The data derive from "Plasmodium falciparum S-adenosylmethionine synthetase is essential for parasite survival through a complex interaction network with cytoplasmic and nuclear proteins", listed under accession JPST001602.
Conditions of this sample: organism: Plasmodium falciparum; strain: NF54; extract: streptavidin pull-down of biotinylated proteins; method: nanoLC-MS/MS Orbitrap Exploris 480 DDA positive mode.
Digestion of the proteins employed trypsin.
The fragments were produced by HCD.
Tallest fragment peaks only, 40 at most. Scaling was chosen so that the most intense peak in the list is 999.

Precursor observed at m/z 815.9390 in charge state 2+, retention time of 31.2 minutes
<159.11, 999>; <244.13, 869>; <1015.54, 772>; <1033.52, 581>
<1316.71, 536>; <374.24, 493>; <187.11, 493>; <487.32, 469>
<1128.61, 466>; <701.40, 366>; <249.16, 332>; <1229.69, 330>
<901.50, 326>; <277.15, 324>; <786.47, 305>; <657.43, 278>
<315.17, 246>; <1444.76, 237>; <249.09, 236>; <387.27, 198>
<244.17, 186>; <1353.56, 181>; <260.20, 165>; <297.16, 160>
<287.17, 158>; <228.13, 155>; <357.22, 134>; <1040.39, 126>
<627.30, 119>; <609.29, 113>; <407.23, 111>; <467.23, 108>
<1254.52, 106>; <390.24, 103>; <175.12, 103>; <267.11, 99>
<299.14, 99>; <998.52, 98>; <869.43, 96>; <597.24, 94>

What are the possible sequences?
#1 SVGASTLNDEGIINLK (near certain)

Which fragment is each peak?
* 159.11 = a2
* 187.11 = b2
* 228.13 = int(LN)
* 244.13 = b3
* 260.20 = y2
* 287.17 = a4
* 297.16 = b4-H2O
* 315.17 = b4
* 357.22 = y3-NH3
* 374.24 = y3
* 487.32 = y4
* 657.43 = y6
* 786.47 = y7
* 901.50 = y8
* 998.52 = y9-NH3
* 1015.54 = y9
* 1128.61 = y10
* 1229.69 = y11
* 1316.71 = y12
* 1444.76 = y14